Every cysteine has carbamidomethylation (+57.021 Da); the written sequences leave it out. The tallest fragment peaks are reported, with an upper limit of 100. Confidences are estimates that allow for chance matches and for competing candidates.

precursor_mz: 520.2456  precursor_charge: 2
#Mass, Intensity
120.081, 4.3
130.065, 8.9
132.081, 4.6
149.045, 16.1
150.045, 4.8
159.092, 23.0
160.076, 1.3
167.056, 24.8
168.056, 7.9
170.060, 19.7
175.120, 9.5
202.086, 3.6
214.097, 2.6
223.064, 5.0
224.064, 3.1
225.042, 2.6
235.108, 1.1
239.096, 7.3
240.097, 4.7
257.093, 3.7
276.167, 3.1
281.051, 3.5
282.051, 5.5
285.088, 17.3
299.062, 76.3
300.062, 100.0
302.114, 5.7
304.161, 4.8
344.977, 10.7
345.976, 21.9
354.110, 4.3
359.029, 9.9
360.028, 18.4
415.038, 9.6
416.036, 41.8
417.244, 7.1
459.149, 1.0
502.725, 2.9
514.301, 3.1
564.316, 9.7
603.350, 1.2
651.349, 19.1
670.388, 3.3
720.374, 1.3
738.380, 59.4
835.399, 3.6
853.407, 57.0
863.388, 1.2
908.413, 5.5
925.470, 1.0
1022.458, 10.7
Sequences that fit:
1. WDSSFIER (prob. 99%)
PTMs: none
Chemical formula: C47H66N12O15
Mass error: -0.4 ppm
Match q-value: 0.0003
Source protein: Hermansky-Pudlak syndrome 1 protein homolog isoform X1 (LOC113497946, A0A7E5VZQ6)
Residues: 18-25
Precursor neutral mass: 1038.477 Da
Residues the ladder does not order: none
Ions assigned: 175.120 (y1), 304.161 (y2), 417.244 (y3), 564.316 (y4), 651.349 (y5), 738.380 (y6), 853.407 (y7), 302.114 (b2), 720.374 (y6-H2O), 835.399 (y7-H2O), 120.081 (imm. F), 159.092 (imm. W)

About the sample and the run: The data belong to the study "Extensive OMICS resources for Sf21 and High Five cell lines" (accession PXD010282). Species in the dataset: Spodoptera frugiperda and Trichoplusia ni. Sample conditions: strain: High Five; material: cells; extract: tryptic peptides, high pH reversed-phase prefractionated; method: MaxQuant Andromeda peak list, HCD FTMS. Proteins were digested with trypsin. Multiply charged fragments may be listed at their singly charged m/z, since the data were charge-deconvoluted.